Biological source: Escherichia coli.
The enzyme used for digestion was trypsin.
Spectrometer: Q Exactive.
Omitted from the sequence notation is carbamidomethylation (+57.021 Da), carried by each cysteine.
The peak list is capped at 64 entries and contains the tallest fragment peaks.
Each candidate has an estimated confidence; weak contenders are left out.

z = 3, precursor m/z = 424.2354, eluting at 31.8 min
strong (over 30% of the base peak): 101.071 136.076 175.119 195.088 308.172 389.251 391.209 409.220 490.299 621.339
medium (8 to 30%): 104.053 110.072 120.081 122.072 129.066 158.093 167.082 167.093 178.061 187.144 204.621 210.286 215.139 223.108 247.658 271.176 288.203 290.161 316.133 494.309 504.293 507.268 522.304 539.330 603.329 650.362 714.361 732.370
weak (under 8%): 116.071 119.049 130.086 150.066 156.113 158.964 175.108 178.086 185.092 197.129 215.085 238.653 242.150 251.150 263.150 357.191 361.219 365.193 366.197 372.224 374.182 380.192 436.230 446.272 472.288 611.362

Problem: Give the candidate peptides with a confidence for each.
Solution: GHLTLQMTTLR (confidence 0.99)

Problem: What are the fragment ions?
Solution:
  101.07 immonium Q
  104.05 immonium M
  110.07 immonium H
  158.09 y1-NH3
  167.09 a2
  175.12 y1
  187.14 int LT-CO
  195.09 b2
  197.13 int LT-H2O
  215.14 int LT
  242.15 int LQ
  251.15 int HL
  271.18 y2-NH3
  288.20 y2
  290.16 b3-H2O
  308.17 b3
  366.20 y6-H2O++
  372.22 y3-NH3
  389.25 y3
  391.21 b7++
  409.22 b4
  472.29 y4-H2O
  490.30 y4
  494.31 a5
  504.29 b5-H2O
  522.30 b5
  603.33 y5-H2O
  621.34 y5
  650.36 b6
  732.37 y6-NH3

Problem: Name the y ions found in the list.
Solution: y1, y2, y3, y4 and y5.

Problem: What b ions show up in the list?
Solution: b2, b3, b4, b5, b6 and b7.

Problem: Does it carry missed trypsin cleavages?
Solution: No, none.

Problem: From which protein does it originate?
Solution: Phenylalanine--tRNA ligase alpha subunit (pheS, P67037), residues 36 to 46.